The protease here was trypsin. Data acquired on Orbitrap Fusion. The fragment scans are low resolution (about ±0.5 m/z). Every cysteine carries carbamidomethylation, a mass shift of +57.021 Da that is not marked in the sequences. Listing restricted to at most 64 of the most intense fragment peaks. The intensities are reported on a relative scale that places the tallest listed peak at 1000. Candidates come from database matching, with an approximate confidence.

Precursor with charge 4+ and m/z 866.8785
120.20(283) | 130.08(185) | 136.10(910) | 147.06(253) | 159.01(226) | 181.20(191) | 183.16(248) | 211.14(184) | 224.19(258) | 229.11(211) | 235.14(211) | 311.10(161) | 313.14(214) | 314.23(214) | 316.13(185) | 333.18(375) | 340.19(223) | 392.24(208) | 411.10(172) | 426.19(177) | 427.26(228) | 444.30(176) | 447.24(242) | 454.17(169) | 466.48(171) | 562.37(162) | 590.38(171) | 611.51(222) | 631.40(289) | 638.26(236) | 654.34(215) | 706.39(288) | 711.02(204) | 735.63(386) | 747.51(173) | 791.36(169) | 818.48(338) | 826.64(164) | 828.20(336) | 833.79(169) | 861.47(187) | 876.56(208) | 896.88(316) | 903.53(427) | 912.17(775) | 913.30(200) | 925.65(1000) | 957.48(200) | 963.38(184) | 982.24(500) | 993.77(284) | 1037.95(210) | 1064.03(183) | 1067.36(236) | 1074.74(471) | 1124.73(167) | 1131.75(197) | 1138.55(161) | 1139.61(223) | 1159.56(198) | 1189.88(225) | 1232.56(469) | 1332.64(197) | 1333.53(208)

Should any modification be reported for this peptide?
No, none to report.

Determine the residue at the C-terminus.
Lysine (K).

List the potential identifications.
MPSQPLTDSMEDFYPNKNHGPDSGIGSDNGEK (99%)

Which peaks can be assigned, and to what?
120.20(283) [imm F] | 130.08(185) [y1-NH3] | 136.10(910) [imm Y] | 147.06(253) [y1] | 159.01(226) [n/a] | 181.20(191) [n/a] | 183.16(248) [n/a] | 211.14(184) [b2-H2O] | 224.19(258) [y4^2+] | 229.11(211) [b2] | 235.14(211) [n/a] | 311.10(161) [n/a] | 313.14(214) [n/a] | 314.23(214) [n/a] | 316.13(185) [b3] | 333.18(375) [y3] | 340.19(223) [n/a] | 392.24(208) [n/a] | 411.10(172) [n/a] | 426.19(177) [b4-H2O] | 427.26(228) [n/a] | 444.30(176) [b4] | 447.24(242) [y4] | 454.17(169) [n/a] | 466.48(171) [n/a] | 562.37(162) [y5] | 590.38(171) [n/a] | 611.51(222) [n/a] | 631.40(289) [n/a] | 638.26(236) [n/a] | 654.34(215) [b6] | 706.39(288) [y7] | 711.02(204) [n/a] | 735.63(386) [n/a] | 747.51(173) [n/a] | 791.36(169) [n/a] | 818.48(338) [n/a] | 826.64(164) [n/a] | 828.20(336) [n/a] | 833.79(169) [n/a] | 861.47(187) [n/a] | 876.56(208) [y9] | 896.88(316) [n/a] | 903.53(427) [n/a] | 912.17(775) [y18^2+] | 913.30(200) [n/a] | 925.65(1000) [n/a] | 957.48(200) [b9] | 963.38(184) [y10] | 982.24(500) [n/a] | 993.77(284) [y19^2+] | 1037.95(210) [n/a] | 1064.03(183) [b30^3+] | 1067.36(236) [y20^2+] | 1074.74(471) [n/a] | 1124.73(167) [y21^2+] | 1131.75(197) [n/a] | 1138.55(161) [n/a] | 1139.61(223) [n/a] | 1159.56(198) [n/a] | 1189.88(225) [n/a] | 1232.56(469) [y13] | 1332.64(197) [b12] | 1333.53(208) [n/a]

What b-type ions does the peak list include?
b2, b3, b4, b6, b9, b12 and b30.

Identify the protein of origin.
Leucine rich repeats and calponin homology domain containing 2 (Lrch2, A0ABK0LZI9), residues 333 to 364 (other genes whose proteins hold it: 1).